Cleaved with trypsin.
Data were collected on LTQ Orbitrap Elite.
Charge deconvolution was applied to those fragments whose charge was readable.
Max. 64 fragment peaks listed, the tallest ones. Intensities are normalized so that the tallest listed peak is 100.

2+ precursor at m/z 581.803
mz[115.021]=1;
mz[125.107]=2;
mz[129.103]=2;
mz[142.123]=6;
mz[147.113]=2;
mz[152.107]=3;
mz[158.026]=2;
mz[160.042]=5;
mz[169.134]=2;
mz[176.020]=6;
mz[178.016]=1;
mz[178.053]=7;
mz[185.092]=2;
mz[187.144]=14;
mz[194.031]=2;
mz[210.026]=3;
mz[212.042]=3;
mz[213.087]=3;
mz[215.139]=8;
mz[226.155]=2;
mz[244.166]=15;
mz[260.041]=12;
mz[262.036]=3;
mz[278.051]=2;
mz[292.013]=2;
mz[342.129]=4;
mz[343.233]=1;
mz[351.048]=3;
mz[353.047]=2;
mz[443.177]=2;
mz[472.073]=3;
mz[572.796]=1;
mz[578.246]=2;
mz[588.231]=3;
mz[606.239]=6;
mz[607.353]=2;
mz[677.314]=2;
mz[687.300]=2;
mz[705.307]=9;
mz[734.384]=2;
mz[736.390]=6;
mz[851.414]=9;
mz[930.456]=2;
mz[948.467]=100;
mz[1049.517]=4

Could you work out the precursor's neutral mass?
1161.591 Da; that is (m/z − 1.00728) times 2.

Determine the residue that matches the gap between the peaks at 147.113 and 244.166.
Subtraction gives 97.053, which matches the residue mass of proline (P) (97.053).

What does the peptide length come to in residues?
Its length is 10 residues.

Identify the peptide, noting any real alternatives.
LTPDETYVPK (prob. 99%)

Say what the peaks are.
129.103 is y1-H2O | 147.113 is y1 | 185.092 is int(PD-CO) | 187.144 is a2 | 213.087 is int(PD) | 215.139 is b2 | 226.155 is y2-H2O | 244.166 is y2 | 342.129 is int(PDE) | 343.233 is y3 | 443.177 is int(TPDE) | 572.796 is parent-H2O 2+ | 606.239 is int(PDETY) | 705.307 is int(PDETYV) | 736.390 is y6 | 851.414 is y7 | 930.456 is y8-H2O | 948.467 is y8 | 1049.517 is y9